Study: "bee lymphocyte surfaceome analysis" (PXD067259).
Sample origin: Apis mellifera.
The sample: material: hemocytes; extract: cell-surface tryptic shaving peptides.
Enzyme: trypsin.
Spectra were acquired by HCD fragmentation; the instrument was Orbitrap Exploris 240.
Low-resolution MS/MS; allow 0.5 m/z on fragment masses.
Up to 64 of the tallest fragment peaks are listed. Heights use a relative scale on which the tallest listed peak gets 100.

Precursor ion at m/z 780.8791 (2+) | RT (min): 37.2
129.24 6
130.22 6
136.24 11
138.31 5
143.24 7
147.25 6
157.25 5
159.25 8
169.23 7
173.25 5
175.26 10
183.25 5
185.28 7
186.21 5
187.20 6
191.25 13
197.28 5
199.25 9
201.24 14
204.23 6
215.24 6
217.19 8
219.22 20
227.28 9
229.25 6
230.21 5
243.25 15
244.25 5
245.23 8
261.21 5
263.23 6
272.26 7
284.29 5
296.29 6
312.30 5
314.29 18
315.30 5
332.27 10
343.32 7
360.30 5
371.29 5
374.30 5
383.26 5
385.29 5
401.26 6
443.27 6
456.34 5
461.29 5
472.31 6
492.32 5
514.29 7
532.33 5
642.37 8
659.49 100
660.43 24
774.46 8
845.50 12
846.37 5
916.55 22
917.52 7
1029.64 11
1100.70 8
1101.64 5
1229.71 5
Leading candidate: SMLEALAADPAMANR
Estimated confidence: 99%
Mods: none; Molecular formula: C64H109N19O22S2; Calculated monoisotopic mass: 1559.7436 Da; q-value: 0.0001; Protein: Ubiquilin-like protein (410054, A0A7M7GRK2); Protein positions: 337-351; Organism: Apis mellifera; Measured neutral mass: 1559.744 Da; Stretches of unproven order: S1-M2, P10-M12, A13-N14
Marked peaks: y1-H2O (157.25), y1 (175.26), a2 (191.25), b2-H2O (201.24), b2 (219.22), y2-NH3 (272.26), b3-H2O (314.29), b3 (332.27), y3-NH3 (343.32), y3 (360.30), b4-H2O (443.27), b4 (461.29), b5-H2O (514.29), b5 (532.33), y6-NH3 (642.37), y6 (659.49), y6 13C (660.43), y7 (774.46), y8 (845.50), y8 13C (846.37), y9 (916.55), y9 13C (917.52), y10 (1029.64), y11 (1100.70), y11 13C (1101.64), y12 (1229.71)